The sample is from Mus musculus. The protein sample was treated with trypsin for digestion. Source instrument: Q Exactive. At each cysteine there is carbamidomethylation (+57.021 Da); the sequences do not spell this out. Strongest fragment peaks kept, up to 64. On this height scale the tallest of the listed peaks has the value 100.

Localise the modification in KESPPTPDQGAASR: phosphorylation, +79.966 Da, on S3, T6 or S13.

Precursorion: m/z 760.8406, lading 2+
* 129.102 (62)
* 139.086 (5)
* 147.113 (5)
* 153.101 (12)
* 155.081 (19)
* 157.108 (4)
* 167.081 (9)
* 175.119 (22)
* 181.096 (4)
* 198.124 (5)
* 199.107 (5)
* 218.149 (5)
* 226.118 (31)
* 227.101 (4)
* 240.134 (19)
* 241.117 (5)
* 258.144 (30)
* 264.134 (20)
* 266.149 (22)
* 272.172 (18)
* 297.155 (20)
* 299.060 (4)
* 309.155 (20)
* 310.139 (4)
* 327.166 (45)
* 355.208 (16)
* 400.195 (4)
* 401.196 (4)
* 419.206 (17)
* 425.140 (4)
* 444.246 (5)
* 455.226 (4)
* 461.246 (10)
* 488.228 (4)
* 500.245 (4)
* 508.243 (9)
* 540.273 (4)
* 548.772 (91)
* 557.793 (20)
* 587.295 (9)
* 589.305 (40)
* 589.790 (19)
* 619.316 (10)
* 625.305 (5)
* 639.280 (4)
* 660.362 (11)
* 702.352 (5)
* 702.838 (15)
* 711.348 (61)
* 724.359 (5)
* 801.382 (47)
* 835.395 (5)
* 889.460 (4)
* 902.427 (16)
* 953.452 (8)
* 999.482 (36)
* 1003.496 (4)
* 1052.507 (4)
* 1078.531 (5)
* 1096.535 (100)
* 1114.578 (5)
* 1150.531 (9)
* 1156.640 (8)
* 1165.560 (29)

Answer: S3 (KES[Phospho]PPTPDQGAASR). The site that agrees with y11++ at 548.772, y10 at 999.482 and y11 at 1096.535 is S3 and not T6. The modification must be on S3, not on S13, to fit y11++ at 548.772, y8 at 801.382 and y11 at 1096.535.

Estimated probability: 0.99
Ions assigned: 157.108 y1-H2O, 175.119 y1, 181.096 int(PT-H2O), 199.107 int(PT), 240.134 b2-H2O, 241.117 b2-NH3, 258.144 b2, 327.166 b3-H3PO4, 401.196 y8++, 425.140 b3, 461.246 y5, 500.245 y10++, 548.772 y11++, 589.305 y6, 801.382 y8, 902.427 y9, 999.482 y10, 1078.531 y11-H2O, 1096.535 y11, 1165.560 y12-H3PO4